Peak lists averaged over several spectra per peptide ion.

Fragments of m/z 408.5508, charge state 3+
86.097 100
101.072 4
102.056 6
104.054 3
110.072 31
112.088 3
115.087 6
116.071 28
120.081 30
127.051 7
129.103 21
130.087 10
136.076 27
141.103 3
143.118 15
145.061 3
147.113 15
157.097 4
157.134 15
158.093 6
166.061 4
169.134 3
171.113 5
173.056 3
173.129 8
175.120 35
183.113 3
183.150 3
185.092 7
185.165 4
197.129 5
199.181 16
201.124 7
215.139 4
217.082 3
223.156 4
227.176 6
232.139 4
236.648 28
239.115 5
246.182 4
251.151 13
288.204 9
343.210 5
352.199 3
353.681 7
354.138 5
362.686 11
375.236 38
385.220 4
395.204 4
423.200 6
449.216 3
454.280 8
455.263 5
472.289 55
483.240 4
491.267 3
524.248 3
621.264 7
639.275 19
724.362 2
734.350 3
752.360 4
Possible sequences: {"GDLHTDLPSIR": "99%"}
Modified residues: none
Monoisotopic mass: 1222.6306 Da
Matched intensity: 61%
Bond coverage: 8 of 10
Source protein: tRNA dimethylallyltransferase (miaA, P16384)
Residues: 237-247
Assigned peaks:
86.097 100 L/I immonium
101.072 4 none
102.056 6 none
104.054 3 none
110.072 31 H immonium
112.088 3 R-17 immonium
115.087 6 none
116.071 28 none
120.081 30 none
127.051 7 none
129.103 21 none
130.087 10 none
136.076 27 none
141.103 3 none
143.118 15 none
145.061 3 a2
147.113 15 none
157.097 4 int(PS-28)
157.134 15 none
158.093 6 y1-17
166.061 4 none
169.134 3 none
171.113 5 none
173.056 3 b2
173.129 8 int(SI-28)
175.120 35 y1
183.113 3 int(SI-18)
183.150 3 none
185.092 7 int(PS)
185.165 4 none
197.129 5 none
199.181 16 none
201.124 7 int(SI)
215.139 4 none
217.082 3 int(TD)
223.156 4 int(LH-28)
227.176 6 none
232.139 4 none
236.648 28 y4^2+
239.115 5 int(HT)
246.182 4 none
251.151 13 int(LH)
288.204 9 y2
343.210 5 none
352.199 3 int(LHT)
353.681 7 none
354.138 5 int(HTD)
362.686 11 none
375.236 38 y3
385.220 4 none
395.204 4 a4
423.200 6 b4
449.216 3 none
454.280 8 y4-18
455.263 5 y4-17
472.289 55 y4
483.240 4 none
491.267 3 none
524.248 3 b5
621.264 7 b6-18
639.275 19 b6
724.362 2 a7
734.350 3 b7-18
752.360 4 b7

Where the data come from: organism=Escherichia coli. Fragmentation technique: HCD.